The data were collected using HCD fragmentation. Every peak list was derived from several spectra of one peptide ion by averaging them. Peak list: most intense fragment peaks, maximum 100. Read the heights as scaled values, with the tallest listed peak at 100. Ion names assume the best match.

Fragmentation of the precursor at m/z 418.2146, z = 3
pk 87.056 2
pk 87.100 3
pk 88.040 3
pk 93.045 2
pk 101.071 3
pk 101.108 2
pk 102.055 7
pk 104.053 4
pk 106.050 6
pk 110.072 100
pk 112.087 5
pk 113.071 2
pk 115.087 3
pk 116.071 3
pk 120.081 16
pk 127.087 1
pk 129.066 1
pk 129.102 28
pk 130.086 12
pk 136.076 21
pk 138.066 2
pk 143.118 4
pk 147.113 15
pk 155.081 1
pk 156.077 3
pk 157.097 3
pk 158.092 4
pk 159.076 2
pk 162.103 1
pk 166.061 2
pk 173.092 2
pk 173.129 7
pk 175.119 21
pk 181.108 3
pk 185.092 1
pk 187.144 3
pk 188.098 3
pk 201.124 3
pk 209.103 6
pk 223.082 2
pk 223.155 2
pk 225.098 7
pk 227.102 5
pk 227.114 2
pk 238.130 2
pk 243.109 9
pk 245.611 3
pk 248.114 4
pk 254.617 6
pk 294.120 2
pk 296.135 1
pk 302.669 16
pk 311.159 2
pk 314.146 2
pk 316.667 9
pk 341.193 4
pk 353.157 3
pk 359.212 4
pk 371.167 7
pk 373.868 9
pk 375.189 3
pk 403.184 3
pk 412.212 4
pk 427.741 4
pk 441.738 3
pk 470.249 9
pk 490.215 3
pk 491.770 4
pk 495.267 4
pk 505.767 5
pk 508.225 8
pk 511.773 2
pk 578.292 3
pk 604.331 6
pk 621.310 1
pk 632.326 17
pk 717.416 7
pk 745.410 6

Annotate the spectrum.
106.050,y1 +S
243.109,y2 +H
314.146,y3 +A
371.167,y4 +G
508.225,y5 +H
254.617,y5++
621.310,y6 +L
311.159,y6++
578.292,y11++
185.092,b2 +PS
341.193,b3 +R
495.267,b5 +PG
632.326,b6 +H
316.667,b6++
745.410,b7 +L
441.738,b8++ +H
470.249,b9++ +G
505.767,b10++ +A
88.040,y1-H2O
225.098,y2-H2O
296.135,y3-H2O
353.157,y4-H2O
490.215,y5-H2O
245.611,y5-H2O++
157.097,a2
604.331,a6
717.416,a7
412.212,parent-H2O+++
101.071,int. GA-CO
127.087,int. PG-CO
129.066,int. GA
155.081,int. PG
181.108,int. AH-CO
209.103,int. AH
403.184,int. HGAH
110.072,H immonium
112.087,R-NH3 immonium

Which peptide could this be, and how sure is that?
PSRPGHLHGAHS
Confidence: firm